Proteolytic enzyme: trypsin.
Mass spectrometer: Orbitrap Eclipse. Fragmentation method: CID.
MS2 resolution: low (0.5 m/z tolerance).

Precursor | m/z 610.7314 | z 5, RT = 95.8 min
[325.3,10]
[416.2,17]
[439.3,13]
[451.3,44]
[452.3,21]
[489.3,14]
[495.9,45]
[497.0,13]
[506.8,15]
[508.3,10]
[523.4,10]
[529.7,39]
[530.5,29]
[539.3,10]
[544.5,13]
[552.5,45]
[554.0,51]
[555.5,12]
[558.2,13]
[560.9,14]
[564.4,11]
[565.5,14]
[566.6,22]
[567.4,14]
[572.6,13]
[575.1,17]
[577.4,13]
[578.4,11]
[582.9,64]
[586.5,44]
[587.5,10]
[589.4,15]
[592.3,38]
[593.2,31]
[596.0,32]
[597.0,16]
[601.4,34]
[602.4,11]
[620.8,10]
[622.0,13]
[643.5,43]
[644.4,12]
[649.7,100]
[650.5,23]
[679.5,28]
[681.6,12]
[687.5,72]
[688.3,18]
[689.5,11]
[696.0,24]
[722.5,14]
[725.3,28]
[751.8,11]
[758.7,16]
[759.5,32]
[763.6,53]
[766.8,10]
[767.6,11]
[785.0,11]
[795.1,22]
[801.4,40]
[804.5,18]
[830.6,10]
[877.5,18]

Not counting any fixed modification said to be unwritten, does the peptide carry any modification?
Yes, as follows: a TMTpro tag on the N-terminus, carbamidomethylation on C3, carbamidomethylation on C13 and a TMTpro tag on K22.

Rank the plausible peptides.
[+304.2071]-ALC[+57.0215]LDLLSLSAAC[+57.0215]DALDQHNLK[+304.2071]
Certainty: secure
Not ruled out: none

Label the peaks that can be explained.
451.3 y1; 489.3 b2; 554.0 y12^3+; 564.4 y2; 586.5 y7^2+; 687.5 y16^3+; 759.5 y10^2+; 763.6 y18^3+; 795.1 y11^2+; 801.4 y19^3+; 830.6 y12^2+; 877.5 b5

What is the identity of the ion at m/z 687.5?
What appears at m/z 687.5 is y16^3+, namely the last 16 residues (LSLSAACDALDQHNLK), charge 3+.

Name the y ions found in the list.
y1, y2, y7, y10, y11, y12, y16, y18 and y19.